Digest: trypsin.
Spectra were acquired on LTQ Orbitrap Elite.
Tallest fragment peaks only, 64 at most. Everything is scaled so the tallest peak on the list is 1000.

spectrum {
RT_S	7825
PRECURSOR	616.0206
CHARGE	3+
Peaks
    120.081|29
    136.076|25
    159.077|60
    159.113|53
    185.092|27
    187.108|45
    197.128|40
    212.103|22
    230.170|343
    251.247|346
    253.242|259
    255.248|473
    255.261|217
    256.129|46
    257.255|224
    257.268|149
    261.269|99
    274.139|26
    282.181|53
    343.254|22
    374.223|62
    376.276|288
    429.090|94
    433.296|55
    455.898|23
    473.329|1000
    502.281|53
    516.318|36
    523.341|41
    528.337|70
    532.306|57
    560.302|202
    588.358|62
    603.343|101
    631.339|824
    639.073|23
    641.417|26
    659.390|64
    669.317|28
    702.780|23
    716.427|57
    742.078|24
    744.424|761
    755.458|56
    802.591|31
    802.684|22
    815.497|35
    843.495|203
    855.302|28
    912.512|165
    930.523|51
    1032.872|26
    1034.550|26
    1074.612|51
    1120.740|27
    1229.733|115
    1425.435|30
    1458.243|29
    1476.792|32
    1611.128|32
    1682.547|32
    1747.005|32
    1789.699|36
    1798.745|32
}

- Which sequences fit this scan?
  (tmt)-GSWALVSVSAADPK(tmt)
Certainty: secure, 99%
Runners-up: none

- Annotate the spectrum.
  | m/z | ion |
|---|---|
| 159.077 | SA internal |
| 159.113 | VS-CO internal |
| 187.108 | VS internal |
| 230.170 | tag ion |
| 256.129 | SVS-H2O internal |
| 274.139 | SVS internal |
| 374.223 | b2+ |
| 376.276 | y1+ |
| 473.329 | y2+ |
| 502.281 | y8++ |
| 532.306 | a3+ |
| 560.302 | b3+ |
| 588.358 | y3+ |
| 603.343 | a4+ |
| 631.339 | b4+ |
| 659.390 | y4+ |
| 716.427 | a5+ |
| 744.424 | b5+ |
| 815.497 | a6+ |
| 843.495 | b6+ |
| 912.512 | b7-H2O+ |
| 930.523 | b7+ |

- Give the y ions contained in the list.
  y1, y2, y3, y4 and y8.

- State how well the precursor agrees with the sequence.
  The error is -0.1 ppm, given a calculated m/z of 616.0207.

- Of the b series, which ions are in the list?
  b2, b3, b4, b5, b6 and b7.

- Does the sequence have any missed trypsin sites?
  Zero.